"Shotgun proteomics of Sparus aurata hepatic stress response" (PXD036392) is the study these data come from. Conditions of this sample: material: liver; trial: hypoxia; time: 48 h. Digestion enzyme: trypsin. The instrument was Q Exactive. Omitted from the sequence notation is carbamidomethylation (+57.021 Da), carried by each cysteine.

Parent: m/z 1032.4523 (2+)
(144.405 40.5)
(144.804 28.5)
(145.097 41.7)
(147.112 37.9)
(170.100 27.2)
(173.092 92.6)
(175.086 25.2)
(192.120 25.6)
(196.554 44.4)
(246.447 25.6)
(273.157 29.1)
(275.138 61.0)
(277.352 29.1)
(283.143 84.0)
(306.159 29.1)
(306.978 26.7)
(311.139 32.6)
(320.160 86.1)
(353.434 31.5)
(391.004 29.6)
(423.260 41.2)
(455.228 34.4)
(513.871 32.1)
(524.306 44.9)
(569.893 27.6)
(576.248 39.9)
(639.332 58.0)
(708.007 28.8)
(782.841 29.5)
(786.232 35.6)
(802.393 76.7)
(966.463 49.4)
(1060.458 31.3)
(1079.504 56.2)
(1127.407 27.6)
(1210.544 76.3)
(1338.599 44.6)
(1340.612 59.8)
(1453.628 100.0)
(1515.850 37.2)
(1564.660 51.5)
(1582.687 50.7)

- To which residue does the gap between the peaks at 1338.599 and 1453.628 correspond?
  Subtraction gives 115.029, which matches the residue mass of aspartate (D) (115.027).

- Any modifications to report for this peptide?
  No, there is none to report.

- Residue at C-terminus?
  Lysine, written K.

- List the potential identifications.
  1) TAFYQDQMNYYDTYIK (99%)

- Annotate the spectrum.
  a(2) 145.097
y(1) 147.112
b(2) 173.092
FY-CO internal 283.143
FY internal 311.139
b(3) 320.160
y(3) 423.260
y(4) 524.306
y(5) 639.332
y(12)-NH3^2+ 782.841
y(6) 802.393
y(8) 1079.504
y(9) 1210.544
y(10) 1338.599
y(11) 1453.628
y(12)-NH3 1564.660

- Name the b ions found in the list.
  b2 and b3.